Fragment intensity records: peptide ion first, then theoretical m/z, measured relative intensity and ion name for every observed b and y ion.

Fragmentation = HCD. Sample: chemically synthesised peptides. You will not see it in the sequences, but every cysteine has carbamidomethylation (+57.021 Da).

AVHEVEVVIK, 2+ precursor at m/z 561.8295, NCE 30
147.113 | 15 y1
171.113 | 6 b2
260.197 | 13 y2
308.172 | 17 b3
359.265 | 3 y3
382.701 | 2 b7 2+
437.214 | 7 b4
458.334 | 3 y4
476.777 | 100 y8 2+
526.311 | 6 y9 2+
536.283 | 5 b5
587.376 | 4 y5
665.325 | 8 b6
686.445 | 10 y6
764.394 | 15 b7
815.487 | 18 y7
863.462 | 11 b8
952.546 | 9 y8
976.546 | 1 b9

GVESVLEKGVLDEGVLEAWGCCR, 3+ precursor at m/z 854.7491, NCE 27
157.097 | 7 b2
175.119 | 7 y1
286.140 | 7 b3
335.150 | 9 y2
373.172 | 5 b4
405.163 | 2 y6 2+
472.240 | 5 b5
495.180 | 20 y3
526.226 | 7 y8 2+
552.202 | 100 y4
585.324 | 7 b6
613.835 | 5 b12 2+
706.867 | 27 b14 2+
714.367 | 7 b7
738.281 | 80 y5
756.401 | 25 b15 2+
809.318 | 75 y6
812.943 | 7 b16 2+
842.462 | 5 b8
877.465 | 7 b17 2+
899.483 | 7 b9
938.361 | 64 y7
998.552 | 14 b10
1034.533 | 2 b20 2+
1046.004 | 5 y18 2+
1051.445 | 50 y8
1111.636 | 14 b11
1207.535 | 9 y10
1226.663 | 9 b12
1355.705 | 7 b13
1412.727 | 14 b14
1511.795 | 11 b15

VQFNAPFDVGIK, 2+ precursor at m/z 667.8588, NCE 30
147.113 | 10 y1
228.134 | 100 b2
260.197 | 3 y2
317.218 | 22 y3
375.203 | 11 b3
388.221 | 4 y7 2+
416.287 | 25 y4
489.246 | 3 b4
531.314 | 9 y5
560.283 | 11 b5
678.382 | 5 y6
775.435 | 94 y7
846.472 | 29 y8
960.515 | 37 y9
1018.499 | 1 b9
1107.583 | 96 y10

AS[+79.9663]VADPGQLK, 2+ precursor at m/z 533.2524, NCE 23
147.113 | 4 y1
239.043 | 7 b2
260.197 | 5 y2
271.668 | 1 y5 2+
338.111 | 4 b3
364.701 | 2 y7 2+
409.148 | 4 b4
414.235 | 3 y8 2+
445.277 | 2 y4
524.175 | 9 b5
542.330 | 100 y5
657.357 | 30 y6
728.394 | 53 y7
806.308 | 1 b8
827.462 | 11 y8
919.392 | 1 b9

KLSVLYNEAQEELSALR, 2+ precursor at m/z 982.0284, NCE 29
175.119 | 38 y1
242.186 | 23 b2
288.203 | 15 y2
329.218 | 23 b3
359.240 | 15 y3
428.287 | 38 b4
446.272 | 38 y4
541.371 | 54 b5
559.356 | 31 y5
688.399 | 31 y6
704.434 | 38 b6
817.441 | 31 y7
818.477 | 15 b7
945.500 | 46 y8
947.520 | 23 b8
1016.537 | 92 y9
1018.557 | 15 b9
1145.580 | 54 y10
1259.623 | 100 y11
1422.686 | 77 y12
1535.770 | 23 y13